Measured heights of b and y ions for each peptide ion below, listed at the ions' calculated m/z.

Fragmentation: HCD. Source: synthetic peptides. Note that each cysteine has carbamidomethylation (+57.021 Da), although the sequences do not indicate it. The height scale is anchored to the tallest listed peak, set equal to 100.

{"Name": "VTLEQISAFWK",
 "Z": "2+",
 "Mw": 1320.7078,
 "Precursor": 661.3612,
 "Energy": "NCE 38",
 "ions": [[333.192,100,"y2"],[638.330,89,"y5"],[480.261,67,"y3"],[201.123,66,"b2"],[751.414,45,"y6"],[551.298,40,"y4"],[1008.515,40,"y8"],[147.113,32,"y1"],[879.472,28,"y7"],[1121.599,22,"y9"],[443.250,7,"b4"],[1222.647,7,"y10"],[571.309,5,"b5"],[314.207,4,"b3"],[684.393,1,"b6"]]}

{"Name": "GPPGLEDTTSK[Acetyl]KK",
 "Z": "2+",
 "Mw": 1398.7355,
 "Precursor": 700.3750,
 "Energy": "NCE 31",
 "ions": [[1245.668,100,"y11"],[155.081,33,"b2"],[623.338,20,"y11^2+"],[1148.616,18,"y10"],[671.864,17,"y12^2+"],[978.510,17,"y8"],[849.468,12,"y7"],[734.441,9,"y6"],[422.240,8,"b5"],[1091.594,8,"y9"],[309.156,7,"b4"],[252.134,5,"b3"],[147.113,4,"y1"],[445.313,4,"y3"],[275.208,2,"y2"],[532.345,2,"y4"],[551.282,2,"b6"]]}

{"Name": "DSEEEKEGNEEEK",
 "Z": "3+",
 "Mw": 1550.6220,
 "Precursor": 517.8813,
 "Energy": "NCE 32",
 "ions": [[675.289,100,"y11^2+"],[610.768,68,"y10^2+"],[705.305,56,"y6"],[834.348,52,"y7"],[546.246,31,"y9^2+"],[718.805,31,"y12^2+"],[203.066,27,"b2"],[147.113,23,"y1"],[481.725,23,"y8^2+"],[276.155,16,"y2"]]}

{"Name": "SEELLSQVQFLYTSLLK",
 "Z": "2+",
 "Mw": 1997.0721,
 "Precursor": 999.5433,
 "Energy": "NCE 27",
 "ions": [[1426.794,100,"y12"],[459.209,70,"b4"],[1339.762,70,"y11"],[346.124,67,"b3"],[1112.635,65,"y9"],[1211.703,60,"y10"],[1539.878,33,"y13"],[572.293,32,"b5"],[984.576,29,"y8"],[217.082,22,"b2"],[659.325,19,"b6"],[724.424,19,"y6"],[561.361,17,"y5"],[770.443,13,"y13^2+"],[460.313,11,"y4"],[787.383,11,"b7"],[886.452,11,"b8"],[147.113,10,"y1"],[373.281,10,"y3"],[260.197,8,"y2"]]}

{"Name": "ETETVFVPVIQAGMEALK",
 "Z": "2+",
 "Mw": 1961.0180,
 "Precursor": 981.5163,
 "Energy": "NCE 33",
 "ions": [[1156.639,100,"y11"],[1402.776,20,"y13"],[648.339,14,"y6"],[719.376,14,"y7"],[1255.708,14,"y12"],[231.098,11,"b2"],[560.256,11,"b5"],[960.518,10,"y9"],[461.188,9,"b4"],[847.434,9,"y8"],[707.325,7,"b6"],[360.140,6,"b3"],[331.234,3,"y3"],[460.277,3,"y4"],[591.317,3,"y5"],[1059.587,3,"y10"],[147.113,2,"y1"],[260.197,2,"y2"],[578.823,2,"y11^2+"],[806.393,2,"b7"],[1501.845,2,"y14"]]}

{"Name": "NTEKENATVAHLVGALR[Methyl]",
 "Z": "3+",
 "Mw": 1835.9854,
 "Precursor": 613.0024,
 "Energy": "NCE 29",
 "ions": [[529.346,100,"y5"],[642.430,86,"y6"],[598.289,77,"b11^2+"],[746.933,61,"y14^2+"],[811.455,56,"y15^2+"],[682.886,54,"y13^2+"],[390.248,50,"y7^2+"],[430.277,50,"y4"],[779.489,39,"y7"],[216.098,38,"b2"],[425.767,35,"y8^2+"],[654.831,33,"b12^2+"],[618.365,30,"y12^2+"],[704.365,17,"b13^2+"],[1058.511,16,"b10"],[949.594,12,"y9"]]}